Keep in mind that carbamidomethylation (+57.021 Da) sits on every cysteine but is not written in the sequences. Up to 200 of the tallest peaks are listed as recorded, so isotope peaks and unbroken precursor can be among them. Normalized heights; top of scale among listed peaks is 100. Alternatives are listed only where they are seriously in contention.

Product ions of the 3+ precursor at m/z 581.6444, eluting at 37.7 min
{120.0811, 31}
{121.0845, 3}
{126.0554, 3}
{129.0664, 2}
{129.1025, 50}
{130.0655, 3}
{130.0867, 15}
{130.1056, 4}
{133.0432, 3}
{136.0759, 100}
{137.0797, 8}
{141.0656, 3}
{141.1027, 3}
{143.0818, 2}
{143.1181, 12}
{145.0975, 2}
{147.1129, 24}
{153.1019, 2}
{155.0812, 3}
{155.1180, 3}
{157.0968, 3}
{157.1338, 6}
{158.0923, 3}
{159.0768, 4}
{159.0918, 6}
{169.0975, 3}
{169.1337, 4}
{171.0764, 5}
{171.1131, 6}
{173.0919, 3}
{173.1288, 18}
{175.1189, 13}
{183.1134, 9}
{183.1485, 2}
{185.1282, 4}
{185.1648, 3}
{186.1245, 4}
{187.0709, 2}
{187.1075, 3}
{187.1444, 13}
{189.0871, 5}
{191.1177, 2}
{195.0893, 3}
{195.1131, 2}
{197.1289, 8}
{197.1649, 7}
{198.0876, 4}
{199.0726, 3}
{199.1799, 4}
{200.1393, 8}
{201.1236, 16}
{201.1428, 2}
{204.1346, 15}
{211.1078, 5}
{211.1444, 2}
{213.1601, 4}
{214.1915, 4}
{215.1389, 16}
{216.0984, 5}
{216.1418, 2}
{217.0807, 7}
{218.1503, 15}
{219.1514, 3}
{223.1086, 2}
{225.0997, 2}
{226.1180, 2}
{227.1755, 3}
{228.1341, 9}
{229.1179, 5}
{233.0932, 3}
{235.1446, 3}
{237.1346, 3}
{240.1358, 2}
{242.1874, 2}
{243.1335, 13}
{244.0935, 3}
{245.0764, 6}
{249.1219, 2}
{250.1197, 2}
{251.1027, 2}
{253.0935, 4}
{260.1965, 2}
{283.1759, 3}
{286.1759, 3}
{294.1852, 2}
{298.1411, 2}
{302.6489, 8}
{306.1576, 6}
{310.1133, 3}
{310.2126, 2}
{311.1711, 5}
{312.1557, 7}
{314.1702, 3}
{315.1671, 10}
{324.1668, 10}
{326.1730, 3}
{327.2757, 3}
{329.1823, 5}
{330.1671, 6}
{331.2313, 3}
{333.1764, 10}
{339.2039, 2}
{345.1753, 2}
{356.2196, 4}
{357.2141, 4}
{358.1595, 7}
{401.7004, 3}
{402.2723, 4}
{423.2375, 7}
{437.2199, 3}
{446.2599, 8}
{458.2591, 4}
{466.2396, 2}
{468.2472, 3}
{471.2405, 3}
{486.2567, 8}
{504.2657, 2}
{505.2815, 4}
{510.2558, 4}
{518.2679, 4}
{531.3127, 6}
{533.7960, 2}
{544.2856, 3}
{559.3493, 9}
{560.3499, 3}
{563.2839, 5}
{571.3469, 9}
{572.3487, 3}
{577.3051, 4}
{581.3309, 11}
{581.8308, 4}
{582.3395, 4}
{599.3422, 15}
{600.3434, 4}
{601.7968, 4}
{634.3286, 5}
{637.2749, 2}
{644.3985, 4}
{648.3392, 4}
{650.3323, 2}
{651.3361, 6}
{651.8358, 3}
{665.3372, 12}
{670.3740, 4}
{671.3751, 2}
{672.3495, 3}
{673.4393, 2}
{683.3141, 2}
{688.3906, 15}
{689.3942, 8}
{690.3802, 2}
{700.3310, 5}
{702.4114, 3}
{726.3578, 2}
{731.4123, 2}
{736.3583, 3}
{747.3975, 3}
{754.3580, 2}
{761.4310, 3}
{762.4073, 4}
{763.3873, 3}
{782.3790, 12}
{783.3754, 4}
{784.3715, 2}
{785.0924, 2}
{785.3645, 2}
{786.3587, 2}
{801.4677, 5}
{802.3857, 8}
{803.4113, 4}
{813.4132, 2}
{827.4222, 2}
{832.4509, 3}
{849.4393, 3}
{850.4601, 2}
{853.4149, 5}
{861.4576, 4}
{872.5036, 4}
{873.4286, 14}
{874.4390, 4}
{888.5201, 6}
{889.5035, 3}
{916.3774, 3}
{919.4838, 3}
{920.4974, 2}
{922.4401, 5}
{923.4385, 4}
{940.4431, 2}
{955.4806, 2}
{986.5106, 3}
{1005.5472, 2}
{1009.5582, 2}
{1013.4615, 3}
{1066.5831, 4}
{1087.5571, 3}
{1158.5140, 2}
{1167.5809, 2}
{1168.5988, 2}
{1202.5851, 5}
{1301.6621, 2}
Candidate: LNTIVDTIAHFQQSR (very strong)
Source protein: Ral guanine nucleotide exchange factor with pH (EmuJ_000425800, A0A068XXT1)
Protein's organism: Echinococcus multilocularis
Residues whose order the peaks leave open: L1-N2, Q12-S14
Matched peaks:
175.12 y1
518.27 y4
665.34 y5
333.18 y5++
802.39 y6
401.70 y6++
873.43 y7
437.22 y7++
986.51 y8
1087.56 y9
544.29 y9++
1202.59 y10
601.80 y10++
1301.66 y11
651.34 y11++
228.13 b2
329.18 b3
158.09 y1-NH3
324.17 y5-H2O++
785.36 y6-NH3
211.11 b2-NH3
311.17 b3-H2O
312.16 b3-NH3
200.14 a2
120.08 imm(F)
121.08 imm(F) 13C
201.14 a2 13C
651.84 y11++ 13C
874.44 y7 13C
Likely co-fragmented peptide: KIDEIYSENYGHDLIEAIAK, charge 4, m/z 581.05; its peaks: y1 147.11, y2 218.15, b2 242.19, y3 331.23, b3 357.21, y4 402.27, b4 486.26, y5 531.31, b5 599.34, y6 644.40, b6 762.41, b7 849.44, y8 872.50, y10 1066.58

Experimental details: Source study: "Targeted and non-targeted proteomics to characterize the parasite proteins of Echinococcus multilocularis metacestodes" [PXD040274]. Sampled organism(s): Echinococcus multilocularis. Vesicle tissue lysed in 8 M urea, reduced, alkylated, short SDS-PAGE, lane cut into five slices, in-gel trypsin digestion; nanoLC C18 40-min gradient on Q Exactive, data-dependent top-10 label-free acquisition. Conditions of this sample: material: metacestode vesicle tissue; method: nanoLC C18, Q Exactive, data-dependent label-free. Enzymatic digestion was performed using trypsin. These are HCD spectra.